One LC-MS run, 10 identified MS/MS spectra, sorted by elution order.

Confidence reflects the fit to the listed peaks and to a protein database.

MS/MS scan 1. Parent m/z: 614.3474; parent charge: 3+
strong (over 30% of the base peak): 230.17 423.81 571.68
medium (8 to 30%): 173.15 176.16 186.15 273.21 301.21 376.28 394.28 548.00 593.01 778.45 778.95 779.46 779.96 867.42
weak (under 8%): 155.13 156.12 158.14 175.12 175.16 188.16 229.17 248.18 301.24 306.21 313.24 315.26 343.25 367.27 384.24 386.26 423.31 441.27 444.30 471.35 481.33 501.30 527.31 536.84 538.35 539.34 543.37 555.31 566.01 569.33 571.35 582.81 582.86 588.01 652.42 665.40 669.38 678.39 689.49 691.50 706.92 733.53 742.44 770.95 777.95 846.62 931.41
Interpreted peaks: 230.17 (tag ion) | 273.21 (a1) | 301.21 (b1) | 367.27 (y2 2+) | 376.28 (y1) | 384.24 (b2-CH4SO) | 423.81 (y3 2+) | 441.27 (b3-CH4SO) | 481.33 (y4 2+) | 538.35 (y5 2+) | 555.31 (b4-CH4SO) | 593.01 (prec-CH4SO 3+) | 733.53 (y2) | 846.62 (y3) | 931.41 (b7-CH4SO)
Matches:
* [TMT6plex]-AM[Oxidation]GNM[Oxidation]NDLK[TMT6plex]K[TMT6plex] (prob. 99%)
Monoisotopic mass: 1840.0155 Da
Precursor mass error: +2.6 ppm
Cleavages seen: 6 of 9
Taxon: Emiliania huxleyi

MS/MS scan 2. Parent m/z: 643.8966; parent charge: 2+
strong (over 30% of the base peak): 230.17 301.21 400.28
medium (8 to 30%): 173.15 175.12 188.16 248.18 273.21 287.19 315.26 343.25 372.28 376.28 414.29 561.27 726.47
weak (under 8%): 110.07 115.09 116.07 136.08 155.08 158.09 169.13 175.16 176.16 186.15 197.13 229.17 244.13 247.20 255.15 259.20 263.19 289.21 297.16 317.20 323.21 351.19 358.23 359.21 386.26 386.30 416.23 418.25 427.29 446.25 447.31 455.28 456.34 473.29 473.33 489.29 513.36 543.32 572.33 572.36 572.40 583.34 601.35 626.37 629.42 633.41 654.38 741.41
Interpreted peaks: 230.17 (tag ion) | 259.20 (a1) | 287.19 (b1) | 376.28 (y1) | 427.29 (a3) | 447.31 (y2) | 455.28 (b3) | 583.34 (b4) | 633.41 (y4) | 654.38 (b5) | 741.41 (b6)
Matches:
* [TMT6plex]-GPAQASVAK[TMT6plex] (prob. 90%)
Monoisotopic mass: 1285.7760 Da
Precursor mass error: +2.1 ppm
Cleavages seen: 7 of 8
Taxon: Emiliania huxleyi

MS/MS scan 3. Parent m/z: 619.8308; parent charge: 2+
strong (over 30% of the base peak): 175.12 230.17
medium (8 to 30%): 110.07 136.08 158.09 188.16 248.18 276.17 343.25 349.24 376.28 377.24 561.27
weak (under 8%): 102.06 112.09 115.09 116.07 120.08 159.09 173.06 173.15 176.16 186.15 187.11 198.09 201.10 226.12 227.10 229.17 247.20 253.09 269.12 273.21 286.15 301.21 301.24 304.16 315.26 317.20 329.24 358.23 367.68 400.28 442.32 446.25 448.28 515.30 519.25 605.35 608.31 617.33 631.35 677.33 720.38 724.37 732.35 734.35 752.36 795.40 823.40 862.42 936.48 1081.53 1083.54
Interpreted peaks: 112.09 (imm. R-NH3) | 120.08 (imm. F) | 158.09 (y1-NH3) | 175.12 (y1) | 230.17 (tag ion) | 286.15 (y2-NH3) | 349.24 (a1) | 377.24 (b1) | 448.28 (b2) | 608.31 (b3) | 631.35 (y6) | 724.37 (a5) | 734.35 (b5-H2O) | 752.36 (b5) | 795.40 (a6) | 823.40 (b6) | 862.42 (y8) | 936.48 (b7)
Matches:
* [TMT6plex]-FAC[Carbamidomethyl]GSALQR (prob. 99%)
Monoisotopic mass: 1237.6440 Da
Precursor mass error: +2.4 ppm
Cleavages seen: 7 of 8

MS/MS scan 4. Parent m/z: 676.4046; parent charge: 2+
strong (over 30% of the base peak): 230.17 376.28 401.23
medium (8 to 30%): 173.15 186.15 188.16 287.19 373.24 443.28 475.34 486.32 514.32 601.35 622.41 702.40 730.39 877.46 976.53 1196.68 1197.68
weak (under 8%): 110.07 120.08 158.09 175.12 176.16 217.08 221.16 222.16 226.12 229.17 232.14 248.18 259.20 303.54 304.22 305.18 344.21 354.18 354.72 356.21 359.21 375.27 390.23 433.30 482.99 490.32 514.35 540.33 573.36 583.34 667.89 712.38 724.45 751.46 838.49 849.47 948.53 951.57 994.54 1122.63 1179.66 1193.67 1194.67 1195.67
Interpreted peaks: 120.08 (imm. F) | 217.08 (internal-SE) | 230.17 (tag ion) | 259.20 (a1) | 287.19 (b1) | 373.24 (a2) | 376.28 (y1) | 401.23 (b2) | 475.34 (y2) | 486.32 (a3) | 514.32 (b3) | 573.36 (a4) | 583.34 (b4-H2O) | 601.35 (b4) | 622.41 (y3) | 667.89 (prec-NH3 2+) | 702.40 (a5) | 712.38 (b5-H2O) | 730.39 (b5) | 751.46 (y4) | 838.49 (y5) | 849.47 (a6) | 877.46 (b6) | 948.53 (a7) | 951.57 (y6) | 976.53 (b7)
Matches:
* [TMT6plex]-GNLSEFVK[TMT6plex] (prob. 99%)
Monoisotopic mass: 1350.7913 Da
Precursor mass error: +2.5 ppm
Cleavages seen: 7 of 7

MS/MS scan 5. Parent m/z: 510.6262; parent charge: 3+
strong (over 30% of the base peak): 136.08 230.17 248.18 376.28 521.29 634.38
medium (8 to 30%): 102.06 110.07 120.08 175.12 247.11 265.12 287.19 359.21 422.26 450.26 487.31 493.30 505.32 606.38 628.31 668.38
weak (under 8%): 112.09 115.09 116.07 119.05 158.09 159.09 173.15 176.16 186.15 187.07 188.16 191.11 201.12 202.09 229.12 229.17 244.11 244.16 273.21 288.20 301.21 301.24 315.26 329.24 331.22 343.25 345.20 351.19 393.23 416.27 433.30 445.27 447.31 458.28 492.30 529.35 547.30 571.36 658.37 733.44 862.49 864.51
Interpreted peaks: 102.06 (imm. E) | 136.08 (imm. Y) | 201.12 (internal-VE-CO) | 229.12 (internal-VE) | 230.17 (tag ion) | 244.16 (y2-H2O 2+) | 287.19 (b1) | 376.28 (y1) | 422.26 (a2) | 450.26 (b2) | 487.31 (y2-H2O) | 493.30 (a3) | 505.32 (y2) | 521.29 (b3) | 606.38 (a4) | 634.38 (b4) | 668.38 (y3) | 733.44 (b5) | 862.49 (b6)
Matches:
* [TMT6plex]-GYALVEYEK[TMT6plex] (prob. 99%)
Monoisotopic mass: 1528.8543 Da
Precursor mass error: +1.6 ppm
Cleavages seen: 8 of 8

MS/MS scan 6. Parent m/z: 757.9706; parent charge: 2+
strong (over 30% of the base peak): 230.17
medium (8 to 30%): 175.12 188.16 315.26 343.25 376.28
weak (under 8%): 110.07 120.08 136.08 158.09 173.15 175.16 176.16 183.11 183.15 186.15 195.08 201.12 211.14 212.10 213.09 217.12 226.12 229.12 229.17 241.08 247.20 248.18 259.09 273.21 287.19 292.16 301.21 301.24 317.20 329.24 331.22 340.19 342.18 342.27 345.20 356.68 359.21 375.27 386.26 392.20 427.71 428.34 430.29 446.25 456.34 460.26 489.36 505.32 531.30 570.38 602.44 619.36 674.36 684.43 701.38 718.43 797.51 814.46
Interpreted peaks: 230.17 (tag ion) | 315.26 (a1) | 342.18 (internal-INN) | 343.25 (b1) | 376.28 (y1) | 428.34 (a2) | 456.34 (b2) | 505.32 (y2) | 570.38 (b3) | 619.36 (y3) | 684.43 (b4) | 718.43 (y4) | 797.51 (b5)
Matches:
* [TMT6plex]-LINNLVNEK[TMT6plex] (prob. 99%)
Monoisotopic mass: 1513.9234 Da
Precursor mass error: +2.2 ppm
Cleavages seen: 8 of 8

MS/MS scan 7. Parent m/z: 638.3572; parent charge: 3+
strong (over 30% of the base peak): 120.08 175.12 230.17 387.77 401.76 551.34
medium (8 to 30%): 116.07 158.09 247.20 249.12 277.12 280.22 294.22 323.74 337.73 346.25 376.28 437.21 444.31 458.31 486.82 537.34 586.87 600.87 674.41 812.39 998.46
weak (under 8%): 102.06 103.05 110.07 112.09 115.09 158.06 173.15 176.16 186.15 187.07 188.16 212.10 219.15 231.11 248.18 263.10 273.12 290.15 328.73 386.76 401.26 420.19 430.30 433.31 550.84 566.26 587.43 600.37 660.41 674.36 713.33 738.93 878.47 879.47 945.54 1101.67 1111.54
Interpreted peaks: 102.06 (imm. E) | 112.09 (imm. R-NH3) | 120.08 (imm. F) | 158.09 (y1-NH3) | 175.12 (y1) | 187.07 (internal-GE) | 230.17 (tag ion) | 249.12 (internal-FE-CO) | 263.10 (internal-FD) | 273.12 (y2-NH3) | 277.12 (internal-FE) | 290.15 (y2) | 294.22 (b1 2+) | 328.73 (b2-H2O 2+) | 337.73 (b2 2+) | 401.76 (b3 2+) | 420.19 (y3-NH3) | 437.21 (y3) | 458.31 (b4 2+) | 486.82 (b5 2+) | 551.34 (b6 2+) | 566.26 (y4) | 587.43 (b1) | 600.87 (b7 2+) | 674.41 (b8 2+) | 713.33 (y5) | 738.93 (b9 2+) | 812.39 (y6) | 998.46 (y8) | 1101.67 (b6) | 1111.54 (y9)
Matches:
* [TMT6plex]-K[TMT6plex]SQLGEVFEFDR (prob. 99%)
Monoisotopic mass: 1912.0460 Da
Precursor mass error: +2.0 ppm
Cleavages seen: 11 of 11
Taxon: Emiliania huxleyi

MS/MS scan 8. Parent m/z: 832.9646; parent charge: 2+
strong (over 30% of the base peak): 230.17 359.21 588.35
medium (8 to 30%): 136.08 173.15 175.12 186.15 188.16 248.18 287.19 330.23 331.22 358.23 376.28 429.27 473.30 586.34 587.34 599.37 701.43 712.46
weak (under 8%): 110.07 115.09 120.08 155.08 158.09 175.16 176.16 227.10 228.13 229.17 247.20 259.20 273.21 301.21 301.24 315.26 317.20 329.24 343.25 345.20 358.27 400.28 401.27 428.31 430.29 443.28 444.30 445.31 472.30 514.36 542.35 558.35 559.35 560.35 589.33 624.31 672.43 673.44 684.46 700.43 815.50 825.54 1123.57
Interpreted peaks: 136.08 (imm. Y) | 158.09 (y1-NH3) | 175.12 (y1) | 230.17 (tag ion) | 259.20 (a1) | 287.19 (b1) | 330.23 (a2) | 358.23 (b2) | 401.27 (a3) | 429.27 (b3) | 514.36 (a4) | 542.35 (b4) | 599.37 (b5) | 624.31 (y5) | 684.46 (a6) | 712.46 (b6) | 825.54 (b7) | 1123.57 (y10)
Matches:
* [TMT6plex]-GAAIGLLSEAYQSR (prob. 99%)
Monoisotopic mass: 1663.9096 Da
Precursor mass error: +3.0 ppm
Cleavages seen: 9 of 13
Taxon: Emiliania huxleyi

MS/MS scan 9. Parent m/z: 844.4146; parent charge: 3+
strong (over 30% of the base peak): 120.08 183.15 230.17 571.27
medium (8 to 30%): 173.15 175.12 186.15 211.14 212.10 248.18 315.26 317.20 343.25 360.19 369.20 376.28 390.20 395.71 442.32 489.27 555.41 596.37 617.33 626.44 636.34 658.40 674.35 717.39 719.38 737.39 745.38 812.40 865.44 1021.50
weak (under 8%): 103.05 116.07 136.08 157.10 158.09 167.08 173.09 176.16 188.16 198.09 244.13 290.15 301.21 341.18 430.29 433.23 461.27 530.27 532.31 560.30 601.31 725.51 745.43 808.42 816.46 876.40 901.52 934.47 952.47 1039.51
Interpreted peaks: 120.08 (imm. F) | 158.09 (y1-NH3) | 175.12 (y1) | 230.17 (tag ion) | 390.20 (b1) | 461.27 (a2) | 489.27 (b2) | 530.27 (y5-CH4SO) | 601.31 (y6-CH4SO) | 617.33 (internal-PLFSAT) | 636.34 (b3) | 719.38 (b4-H2O) | 737.39 (b4) | 808.42 (b5) | 812.40 (y8-CH4SO) | 865.44 (b6) | 876.40 (y8) | 934.47 (b7-H2O) | 952.47 (b7) | 1021.50 (b8-H2O) | 1039.51 (b8)
Matches:
* [TMT6plex]-C[Carbamidomethyl]VFTAGSSPLFSATPNAGTM[Oxidation]NR (prob. 90%)
Monoisotopic mass: 2530.2147 Da
Precursor mass error: +2.9 ppm
Cleavages seen: 10 of 21
Taxon: Emiliania huxleyi

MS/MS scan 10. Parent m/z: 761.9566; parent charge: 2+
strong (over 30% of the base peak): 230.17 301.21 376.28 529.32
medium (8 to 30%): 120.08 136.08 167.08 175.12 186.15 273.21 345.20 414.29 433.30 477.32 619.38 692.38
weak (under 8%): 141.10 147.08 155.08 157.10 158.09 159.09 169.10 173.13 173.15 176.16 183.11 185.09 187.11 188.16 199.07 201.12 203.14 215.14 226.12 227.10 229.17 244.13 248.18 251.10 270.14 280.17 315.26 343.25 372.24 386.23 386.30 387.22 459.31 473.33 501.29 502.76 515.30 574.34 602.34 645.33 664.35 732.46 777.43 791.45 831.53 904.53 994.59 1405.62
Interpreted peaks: 136.08 (imm. Y) | 159.09 (imm. W) | 230.17 (tag ion) | 273.21 (a1) | 301.21 (b1) | 376.28 (y1) | 386.30 (a2) | 414.29 (b2) | 433.30 (y2) | 529.32 (b3) | 619.38 (y3) | 692.38 (b4) | 732.46 (y4) | 791.45 (b5) | 831.53 (y5) | 904.53 (b6) | 994.59 (y6)
Matches:
* [TMT6plex]-AIDYVLWGK[TMT6plex] (prob. 99%)
Monoisotopic mass: 1521.8961 Da
Precursor mass error: +1.7 ppm
Cleavages seen: 8 of 8

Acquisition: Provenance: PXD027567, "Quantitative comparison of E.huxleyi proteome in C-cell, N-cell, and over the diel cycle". The sample under study is from Emiliania huxleyi. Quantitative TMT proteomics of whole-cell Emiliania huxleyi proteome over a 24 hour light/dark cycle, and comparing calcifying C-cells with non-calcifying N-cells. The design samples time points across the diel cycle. Proteolysis: trypsin. MS2 spectra: HCD, acquired on Q Exactive HF.